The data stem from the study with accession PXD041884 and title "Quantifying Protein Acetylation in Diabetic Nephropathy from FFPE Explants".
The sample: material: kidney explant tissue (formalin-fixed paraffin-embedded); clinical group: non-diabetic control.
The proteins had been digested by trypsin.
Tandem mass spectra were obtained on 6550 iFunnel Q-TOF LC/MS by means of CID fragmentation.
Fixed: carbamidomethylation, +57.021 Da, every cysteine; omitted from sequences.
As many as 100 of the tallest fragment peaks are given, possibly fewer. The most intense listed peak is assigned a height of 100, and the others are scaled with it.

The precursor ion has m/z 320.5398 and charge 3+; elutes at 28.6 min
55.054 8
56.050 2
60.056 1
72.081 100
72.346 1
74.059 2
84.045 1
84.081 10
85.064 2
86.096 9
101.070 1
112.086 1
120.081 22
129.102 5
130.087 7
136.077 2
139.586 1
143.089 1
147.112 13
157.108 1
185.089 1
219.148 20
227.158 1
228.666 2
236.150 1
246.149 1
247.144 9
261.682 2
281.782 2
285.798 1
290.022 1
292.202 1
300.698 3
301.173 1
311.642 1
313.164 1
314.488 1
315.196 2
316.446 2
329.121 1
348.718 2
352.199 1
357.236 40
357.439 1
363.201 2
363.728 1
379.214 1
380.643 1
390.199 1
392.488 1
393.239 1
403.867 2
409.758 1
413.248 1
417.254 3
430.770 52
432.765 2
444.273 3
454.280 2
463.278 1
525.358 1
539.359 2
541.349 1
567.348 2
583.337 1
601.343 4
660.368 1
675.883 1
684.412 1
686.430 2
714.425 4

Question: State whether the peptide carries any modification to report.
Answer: No, nothing to report.

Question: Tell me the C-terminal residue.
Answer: Lysine (K)

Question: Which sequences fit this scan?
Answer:
1. VFIRPSIK - 95%

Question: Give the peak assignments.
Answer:
immonium V	72.081
y1++	74.059
immonium K-NH3	84.081
immonium L/I	86.096
immonium R-NH3	112.086
immonium F	120.081
y1-H2O	129.102
y1-NH3	130.087
y1	147.112
a2	219.148
b2	247.144
y5++	300.698
y6-NH3++	348.718
y6++	357.236
y7++	430.770
y4	444.273

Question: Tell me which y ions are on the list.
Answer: y1, y4, y5, y6 and y7.

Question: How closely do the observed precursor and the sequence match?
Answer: That is an error of +1.2 ppm, since the calculated m/z is 320.5394.

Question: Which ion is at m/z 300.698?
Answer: m/z 300.698 is due to y5++, that is, the last 5 residues (RPSIK), charge 2+.